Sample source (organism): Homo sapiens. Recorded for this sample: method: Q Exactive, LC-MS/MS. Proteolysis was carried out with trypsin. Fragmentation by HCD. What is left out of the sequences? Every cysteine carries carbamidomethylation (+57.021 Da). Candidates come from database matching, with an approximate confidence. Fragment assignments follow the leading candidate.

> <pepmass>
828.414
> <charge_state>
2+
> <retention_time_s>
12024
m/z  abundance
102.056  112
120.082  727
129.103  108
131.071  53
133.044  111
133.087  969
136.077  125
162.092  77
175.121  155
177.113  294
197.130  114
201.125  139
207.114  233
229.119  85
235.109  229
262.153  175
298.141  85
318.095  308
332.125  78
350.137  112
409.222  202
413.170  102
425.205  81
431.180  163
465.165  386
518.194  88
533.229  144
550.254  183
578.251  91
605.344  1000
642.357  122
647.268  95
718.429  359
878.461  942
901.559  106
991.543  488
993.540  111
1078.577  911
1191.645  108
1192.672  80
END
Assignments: 120.08 immonium F; 133.04 immonium C(cam); 175.12 y1; 197.13 internal PV; 201.13 internal LS; 207.11 a2; 229.12 internal DL; 235.11 b2; 262.15 y2; 318.10 internal SN[+0.9840]D; 332.13 b3-H2O; 350.14 b3; 409.22 y3; 431.18 internal SN[+0.9840]DL; 465.17 b4; 550.25 a5; 578.25 b5; 605.34 y5; 647.27 b6-H2O; 718.43 y6; 878.46 y7; 991.54 y8; 1078.58 y9
Interpretation: FSN[+0.9840]DLSLCLPVFSR
Match confidence: confident
PTMs: deamidation on N3; Molecular formula: C74H114N18O23S; Calculated monoisotopic mass: 1654.8025 Da; Share of listed intensity explained: 72%; Cleavages seen: 11 of 13; Neutral mass: 1654.813 Da; Order taken from the database: F1-S2, P10-V11